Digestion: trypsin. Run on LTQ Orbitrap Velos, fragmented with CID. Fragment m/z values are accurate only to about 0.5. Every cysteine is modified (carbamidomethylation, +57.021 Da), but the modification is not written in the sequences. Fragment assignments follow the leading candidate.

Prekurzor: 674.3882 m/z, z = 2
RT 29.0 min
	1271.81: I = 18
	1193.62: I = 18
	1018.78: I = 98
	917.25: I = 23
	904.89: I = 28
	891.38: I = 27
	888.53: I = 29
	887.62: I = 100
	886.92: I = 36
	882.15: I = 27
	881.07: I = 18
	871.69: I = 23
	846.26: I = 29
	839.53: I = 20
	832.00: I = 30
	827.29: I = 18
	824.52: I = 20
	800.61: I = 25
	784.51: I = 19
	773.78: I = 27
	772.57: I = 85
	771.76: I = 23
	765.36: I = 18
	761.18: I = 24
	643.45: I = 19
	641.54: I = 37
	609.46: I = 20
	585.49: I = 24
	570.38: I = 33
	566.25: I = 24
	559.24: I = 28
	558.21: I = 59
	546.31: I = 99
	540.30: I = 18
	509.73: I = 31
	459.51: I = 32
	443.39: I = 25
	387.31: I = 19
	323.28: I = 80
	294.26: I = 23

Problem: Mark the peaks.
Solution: 323.28: y3 +PAK[Label:13C(6)15N(2)]; 459.51: y4 +K[Label:13C(6)15N(2)]; 546.31: y5 +S; 772.57: y7 +LL; 887.62: y8 +D; 1018.78: y9 +M; 509.73: y9^2; 566.25: y10^2 +I; 1193.62: b11; 443.39: b4-H2O; 558.21: b5-H2O; 784.51: b7-H2O; 559.24: b5-H2O M+1; 888.53: y8 M+1

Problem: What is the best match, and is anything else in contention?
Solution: {"ESIMDLLSK[Label:13C(6)15N(2)]PAK[Label:13C(6)15N(2)]": "99%"}

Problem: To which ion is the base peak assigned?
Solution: Assignment for m/z 887.62: y8, i.e. the last 8 residues (DLLSKPAK), charge 1+.

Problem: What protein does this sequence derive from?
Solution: Methylcytosine dioxygenase TET1 (Tet1, Q3URK3), residues 1346 to 1357.

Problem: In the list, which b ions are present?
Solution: b11.